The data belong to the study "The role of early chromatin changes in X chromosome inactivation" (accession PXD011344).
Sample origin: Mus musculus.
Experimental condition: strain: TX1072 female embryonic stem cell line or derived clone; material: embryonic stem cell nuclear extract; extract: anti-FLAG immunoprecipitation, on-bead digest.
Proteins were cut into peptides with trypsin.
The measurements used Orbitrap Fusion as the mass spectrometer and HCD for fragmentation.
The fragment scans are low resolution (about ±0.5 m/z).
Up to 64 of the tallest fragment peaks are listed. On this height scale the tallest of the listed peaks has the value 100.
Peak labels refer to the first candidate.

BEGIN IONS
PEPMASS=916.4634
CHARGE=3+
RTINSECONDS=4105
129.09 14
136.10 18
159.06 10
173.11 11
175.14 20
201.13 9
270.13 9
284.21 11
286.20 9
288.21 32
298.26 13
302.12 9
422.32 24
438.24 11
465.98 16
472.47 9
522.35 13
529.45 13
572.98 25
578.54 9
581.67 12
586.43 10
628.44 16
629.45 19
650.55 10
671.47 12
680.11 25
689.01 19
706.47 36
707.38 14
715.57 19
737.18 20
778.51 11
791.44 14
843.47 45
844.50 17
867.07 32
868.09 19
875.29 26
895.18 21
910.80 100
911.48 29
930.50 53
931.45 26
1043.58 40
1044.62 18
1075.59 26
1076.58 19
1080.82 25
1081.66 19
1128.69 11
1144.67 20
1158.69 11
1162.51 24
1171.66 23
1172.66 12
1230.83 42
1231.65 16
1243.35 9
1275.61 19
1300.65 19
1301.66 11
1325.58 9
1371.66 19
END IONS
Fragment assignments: y1 (175.14), y2 (288.21), y6 (706.47), y7 (843.47), y7²⁺ (422.32), y8 (930.50), y8²⁺ (465.98), y9 (1043.58), y9²⁺ (522.35), y10 (1171.66), y10²⁺ (586.43), y11 (1300.65), y12 (1371.66), y13²⁺ (737.18), b7²⁺ (438.24), b10 (1162.51), b11 (1275.61), b12²⁺ (689.01), b22²⁺ (1230.83), b10-H2O (1144.67), b13-H2O²⁺ (715.57), a1 (129.09), b2 or y2-H2O (270.13), y14³⁺ or b9-H2O²⁺ (529.45), b9 or y19²⁺ (1075.59), parent-H2O³⁺ (910.80), imm(Y) (136.10), y6 M+1 (707.38), y7 M+1 (844.50), y8 M+1 (931.45), y9 M+1 (1044.62), y10 M+1 (1172.66), y11 M+1 (1301.66)
Call: RLEAQNYSLSLTAEQLSHSMAELR (near certain, 99%)
Modifications: none; Calculated mass: 2746.3708 Da; Precursor error: -0.9 ppm; Matched intensity: 63%; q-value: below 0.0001; From protein: Genetic suppressor element 1 (Gse1, Q3U3C9); Species: Mus musculus; Precursor neutral mass: 2746.368 Da